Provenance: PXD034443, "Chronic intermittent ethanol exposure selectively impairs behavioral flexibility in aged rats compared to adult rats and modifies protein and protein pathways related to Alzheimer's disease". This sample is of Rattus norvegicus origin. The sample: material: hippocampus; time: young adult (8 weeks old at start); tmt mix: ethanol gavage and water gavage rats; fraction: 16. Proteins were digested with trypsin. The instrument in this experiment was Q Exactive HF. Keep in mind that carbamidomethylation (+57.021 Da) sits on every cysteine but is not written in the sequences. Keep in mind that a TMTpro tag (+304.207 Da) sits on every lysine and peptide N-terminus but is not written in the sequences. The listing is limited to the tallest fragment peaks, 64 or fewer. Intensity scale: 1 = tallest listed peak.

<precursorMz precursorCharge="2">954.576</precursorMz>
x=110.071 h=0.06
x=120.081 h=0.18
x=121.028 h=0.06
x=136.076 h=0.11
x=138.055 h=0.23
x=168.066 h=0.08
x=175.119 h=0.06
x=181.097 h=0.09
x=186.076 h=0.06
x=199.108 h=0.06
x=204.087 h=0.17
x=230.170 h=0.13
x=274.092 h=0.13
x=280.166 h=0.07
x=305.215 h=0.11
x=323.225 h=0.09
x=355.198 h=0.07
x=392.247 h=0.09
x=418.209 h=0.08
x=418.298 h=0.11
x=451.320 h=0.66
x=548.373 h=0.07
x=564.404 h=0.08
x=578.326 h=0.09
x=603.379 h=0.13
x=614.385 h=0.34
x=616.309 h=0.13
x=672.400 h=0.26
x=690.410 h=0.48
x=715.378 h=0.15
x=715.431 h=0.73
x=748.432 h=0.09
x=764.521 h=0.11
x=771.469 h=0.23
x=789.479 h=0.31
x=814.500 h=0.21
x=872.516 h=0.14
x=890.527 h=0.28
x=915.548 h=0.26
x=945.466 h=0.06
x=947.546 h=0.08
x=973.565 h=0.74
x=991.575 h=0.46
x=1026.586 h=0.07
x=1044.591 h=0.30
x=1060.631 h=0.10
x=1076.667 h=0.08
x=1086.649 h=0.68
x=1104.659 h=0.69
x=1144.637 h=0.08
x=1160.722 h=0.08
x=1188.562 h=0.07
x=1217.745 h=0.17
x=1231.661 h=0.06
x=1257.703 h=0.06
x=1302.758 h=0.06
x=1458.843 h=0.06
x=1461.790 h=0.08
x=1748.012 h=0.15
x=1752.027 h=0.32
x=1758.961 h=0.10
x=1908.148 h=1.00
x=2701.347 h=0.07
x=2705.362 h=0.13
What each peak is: 451.320: y(1) +K; 564.404: y(2) +L; 764.521: y(4) +SL; 1160.722: y(8); 1217.745: y(9) +G; 392.247: b(1) +S; 578.326: b(2) +W; 748.432: b(4) +LG; 1144.637: b(8); 1231.661: b(9) +S; 1908.148: parent; 305.215: cleaved tag
Proposed sequence: SWLGPEAVSLLK
Probability: 0.90
Formula: C77[13C]14H148N16[15N]4O23; Calculated mass: 1907.1377 Da; Bond coverage: 8 of 11; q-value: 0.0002; Precursor neutral mass: 1907.137 Da; Residues the ladder does not order: P5-V8